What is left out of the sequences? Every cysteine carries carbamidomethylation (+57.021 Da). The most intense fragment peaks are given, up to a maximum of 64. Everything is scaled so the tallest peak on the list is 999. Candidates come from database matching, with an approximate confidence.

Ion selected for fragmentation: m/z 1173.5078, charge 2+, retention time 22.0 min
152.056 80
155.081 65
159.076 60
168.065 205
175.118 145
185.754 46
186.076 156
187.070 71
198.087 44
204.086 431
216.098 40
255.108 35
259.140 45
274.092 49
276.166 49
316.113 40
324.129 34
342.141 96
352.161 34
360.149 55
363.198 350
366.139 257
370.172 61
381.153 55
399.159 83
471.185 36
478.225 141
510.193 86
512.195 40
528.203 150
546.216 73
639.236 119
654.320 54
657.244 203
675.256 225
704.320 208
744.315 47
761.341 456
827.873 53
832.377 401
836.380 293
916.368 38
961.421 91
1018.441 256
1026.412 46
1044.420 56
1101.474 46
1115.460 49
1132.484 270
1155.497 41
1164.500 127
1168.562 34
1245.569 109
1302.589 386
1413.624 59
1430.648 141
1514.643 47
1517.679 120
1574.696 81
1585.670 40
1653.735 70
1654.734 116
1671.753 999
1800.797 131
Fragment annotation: y1 +R at 175.118, y2 +T at 276.166, y3 +S at 363.198, y4 +D at 478.225, y6 +PE at 704.320, y7 +G at 761.341, y8 +A at 832.377, y9 +E at 961.421, y10 +G at 1018.441, y11 +N at 1132.484, y12 +L at 1245.569, y13 +G at 1302.589, y14 +Q at 1430.648, y15 +S at 1517.679, y16 +G at 1574.696, y17 +P at 1671.753, y17++ at 836.380, y18 +E at 1800.797, y23++ at 1101.474, b5 at 360.149, b7 +GE at 546.216, b8 +E at 675.256, b11 +PGS at 916.368, b12 +Q at 1044.420, b17 at 1514.643, b18 +A at 1585.670, y2-NH3 at 259.140, y7-NH3 at 744.315, y11-NH3 at 1115.460, y14-NH3 at 1413.624, y17-H2O at 1653.735, y17-NH3 at 1654.734, y17-NH3++ at 827.873, b5-H2O at 342.141, b6-H2O at 399.159, b7-H2O at 528.203, b8-H2O at 657.244, b12-H2O at 1026.412, p-H2O++ at 1164.500, PG internal at 155.081, GT internal at 159.076, GE internal at 187.070, SQ-H2O internal at 198.087, SQ internal at 216.098, GEE internal at 316.113, PGSQ internal at 370.172
Rank 1: SGGGTGEEPGSQGLNGEAGPEDSTR 99%
Modified residues: none
Theoretical neutral mass: 2345.0004 Da
Mass error: +0.3 ppm
Share of listed intensity explained: 79%
Bond coverage: 19 of 24
Precursor neutral mass: 2345.001 Da
Order not fixed by the main ion series: S1-G2, G3-T5, G6-E7, P20-E21

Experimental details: Protease: trypsin. Peptides were fragmented with HCD.